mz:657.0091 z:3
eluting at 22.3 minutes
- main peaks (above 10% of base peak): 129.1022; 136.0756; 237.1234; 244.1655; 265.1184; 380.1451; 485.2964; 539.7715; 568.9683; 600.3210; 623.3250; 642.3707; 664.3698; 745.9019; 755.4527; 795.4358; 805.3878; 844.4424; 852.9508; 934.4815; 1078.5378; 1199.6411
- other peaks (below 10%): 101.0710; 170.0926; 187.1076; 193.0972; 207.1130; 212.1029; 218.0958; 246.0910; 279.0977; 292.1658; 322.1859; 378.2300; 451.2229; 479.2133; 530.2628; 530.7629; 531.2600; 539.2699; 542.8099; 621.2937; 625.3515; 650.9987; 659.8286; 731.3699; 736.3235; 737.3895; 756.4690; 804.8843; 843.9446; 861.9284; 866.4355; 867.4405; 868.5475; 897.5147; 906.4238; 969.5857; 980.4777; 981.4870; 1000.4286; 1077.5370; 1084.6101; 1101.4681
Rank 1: TYDVYKDDTLLNRQPK (99%)
Theoretical neutral mass: 1967.9953 Da | Matched intensity: 73% | Backbone bonds with an ion: 12 of 15 | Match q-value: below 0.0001 | Protein match: ErfK/YbiS/YcfS/YnhG family protein (Amuc_0820, B2UQB8) | Neutral mass: 1968.005 Da | Order taken from the database: N12-Q14, P15-K16
Labelled peaks:
101.0710 → immonium Q
129.1022 → y1-H2O
136.0756 → immonium Y
237.1234 → a2
244.1655 → y2
265.1184 → b2
279.0977 → internal YD
292.1658 → internal YK
378.2300 → y6++
380.1451 → b3
479.2133 → b4
485.2964 → y8++
542.8099 → y9++
568.9683 → y14+++
600.3210 → y10++
623.3250 → y15+++
642.3707 → y5
650.9987 → precursor-H2O+++
664.3698 → y11++
737.3895 → y12-NH3++
745.9019 → y12++
755.4527 → y6
795.4358 → y13++
843.9446 → y14-H2O++
844.4424 → y14-NH3++
852.9508 → y14++
934.4815 → y15++
969.5857 → y8
1000.4286 → b8
1084.6101 → y9
1101.4681 → b9
1199.6411 → y10

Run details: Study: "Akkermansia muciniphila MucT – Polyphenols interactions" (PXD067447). Species sampled: Akkermansia muciniphila ATCC BAA-835. Experimental condition: strain: MucT (ATCC BAA-835); material: cells; medium: basal medium; treatment: vehicle control; time: 21 h. Enzymatic digestion was performed using trypsin. Spectra were recorded on Orbitrap Exploris 480 using HCD fragmentation.